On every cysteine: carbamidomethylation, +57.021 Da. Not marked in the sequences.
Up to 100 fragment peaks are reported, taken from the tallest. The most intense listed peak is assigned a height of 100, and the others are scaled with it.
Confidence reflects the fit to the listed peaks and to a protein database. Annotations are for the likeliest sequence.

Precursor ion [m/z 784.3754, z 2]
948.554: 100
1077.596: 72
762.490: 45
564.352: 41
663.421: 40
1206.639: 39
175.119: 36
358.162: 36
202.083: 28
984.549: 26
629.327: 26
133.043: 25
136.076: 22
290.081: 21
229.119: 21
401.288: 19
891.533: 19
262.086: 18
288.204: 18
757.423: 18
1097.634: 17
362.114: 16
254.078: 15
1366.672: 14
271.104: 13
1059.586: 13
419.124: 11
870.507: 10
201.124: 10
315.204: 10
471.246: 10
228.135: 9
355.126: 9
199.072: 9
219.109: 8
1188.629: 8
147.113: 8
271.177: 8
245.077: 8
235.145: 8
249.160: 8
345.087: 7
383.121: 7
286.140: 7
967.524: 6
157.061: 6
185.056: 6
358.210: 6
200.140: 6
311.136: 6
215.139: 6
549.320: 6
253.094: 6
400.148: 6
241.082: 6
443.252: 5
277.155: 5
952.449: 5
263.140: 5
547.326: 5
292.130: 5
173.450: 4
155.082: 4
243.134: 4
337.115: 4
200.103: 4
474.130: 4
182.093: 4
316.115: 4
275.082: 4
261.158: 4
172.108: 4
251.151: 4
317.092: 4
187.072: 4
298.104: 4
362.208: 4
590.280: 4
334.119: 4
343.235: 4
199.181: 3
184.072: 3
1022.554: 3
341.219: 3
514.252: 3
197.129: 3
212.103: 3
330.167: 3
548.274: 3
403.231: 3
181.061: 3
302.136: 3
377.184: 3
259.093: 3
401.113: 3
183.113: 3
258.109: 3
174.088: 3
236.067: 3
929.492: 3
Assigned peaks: 175.119 is y1, 288.204 is y2, 401.288 is y3, 564.352 is y4, 663.421 is y5, 762.490 is y6, 891.533 is y7, 948.554 is y8, 1077.596 is y9, 1206.639 is y10, 1366.672 is y11, 202.083 is b2, 362.114 is b3, 271.177 is y2-NH3, 547.326 is y4-NH3, 1059.586 is y9-H2O, 1188.629 is y10-H2O, 184.072 is b2-H2O, 185.056 is b2-NH3, 345.087 is b3-NH3, 474.130 is b4-NH3, 174.088 is a2, 334.119 is a3, 187.072 is int(EG), 235.145 is int(VY-CO), 241.082 is int(EE-H2O), 249.160 is int(YI-CO), 259.093 is int(EE), 262.086 is int(CE-CO), 263.140 is int(VY), 275.082 is int(NC), 277.155 is int(YI), 286.140 is int(GEV), 290.081 is int(CE), 298.104 is int(EEG-H2O), 316.115 is int(EEG), 362.208 is int(VVY), 401.113 is int(CEE-H2O), 419.124 is int(CEE), 133.043 is Imm-C(cam), 136.076 is Imm-Y
Interpretation: SNCEEGEVVYIIR
Certainty: 0.99
Formula: C66H106N18O24S | Calculated mass: 1566.7348 Da | Error: +0.9 ppm | Protein: Peptidase T (pepT, P58794) | Position in protein: 274-286 | Order not fixed by the main ion series: S1-N2
Another precursor seems to contribute: IDEIINIKPEIDR (2+, m/z 784.44): 229.119 is b2, 358.162 is b3, 403.231 is y3, 471.246 is b4, 629.327 is y5, 757.423 is y6, 870.507 is y7, 984.549 is y8, 1097.634 is y9

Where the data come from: Sample species: Fusobacterium nucleatum subsp. nucleatum ATCC 23726. Experimental condition: strain: ATCC 23726; material: cells; genome: NZ_CP028109.1. The protease used was trypsin. Mass spectrometer Orbitrap Fusion, fragmentation HCD.